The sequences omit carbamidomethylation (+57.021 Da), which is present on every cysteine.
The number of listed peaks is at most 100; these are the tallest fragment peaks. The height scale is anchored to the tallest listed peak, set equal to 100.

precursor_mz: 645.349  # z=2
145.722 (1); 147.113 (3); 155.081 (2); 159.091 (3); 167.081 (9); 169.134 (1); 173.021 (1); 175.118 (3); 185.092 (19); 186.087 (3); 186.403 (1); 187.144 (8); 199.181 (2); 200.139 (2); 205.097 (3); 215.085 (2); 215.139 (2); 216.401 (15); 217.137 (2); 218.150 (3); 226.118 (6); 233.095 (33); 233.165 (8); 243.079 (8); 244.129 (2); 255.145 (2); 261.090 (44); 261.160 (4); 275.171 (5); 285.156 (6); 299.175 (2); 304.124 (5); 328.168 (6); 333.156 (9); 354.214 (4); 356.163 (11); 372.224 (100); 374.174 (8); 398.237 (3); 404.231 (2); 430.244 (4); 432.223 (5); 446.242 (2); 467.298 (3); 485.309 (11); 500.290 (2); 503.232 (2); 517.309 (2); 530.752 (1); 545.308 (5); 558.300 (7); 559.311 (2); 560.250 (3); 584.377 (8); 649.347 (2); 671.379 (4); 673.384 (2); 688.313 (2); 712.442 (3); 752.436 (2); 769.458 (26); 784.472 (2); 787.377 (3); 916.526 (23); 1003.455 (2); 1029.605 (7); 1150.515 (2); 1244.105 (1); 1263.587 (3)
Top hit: EMIFGQVIPGAK
ID confidence: 99%
Close rivals: n/a
PTMs: none
Molecular formula: C59H96N14O16S
Calculated monoisotopic mass: 1288.6849 Da
Explained intensity: 73%
Cleavages seen: 10 of 11
Precursor neutral mass: 1288.683 Da
Peptide ends: one end was not made by the enzyme
Order not fixed by the main ion series: E1-M2
Peak assignments:
147.113,y1
155.081,PG internal
186.087,GQ internal
200.139,y2-H2O
205.097,FG internal
218.150,y2
226.118,PGA internal
233.095,a2
233.165,IF-CO internal
243.079,b2-H2O
261.090,b2
261.160,IF internal
275.171,y3
285.156,GQV internal
333.156,FGQ internal
354.214,y4-H2O
356.163,b3-H2O
372.224,y4
374.174,b3
398.237,GQVI internal
432.223,FGQV internal
446.242,IFGQ internal
485.309,y5
503.232,b4-H2O
560.250,b5-H2O
584.377,y6
688.313,b6-H2O
712.442,y7
752.436,y8-NH3
769.458,y8
787.377,b7-H2O
916.526,y9
1029.605,y10

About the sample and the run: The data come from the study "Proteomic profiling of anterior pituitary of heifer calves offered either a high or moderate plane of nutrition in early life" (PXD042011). In terms of species, the sample is from Bos taurus. The sample: material: anterior pituitary; treatment: high plane of nutrition; time: 21 weeks of age. The enzyme used for digestion was trypsin. The mass spectrometer used was Q Exactive HF, with HCD as the fragmentation method.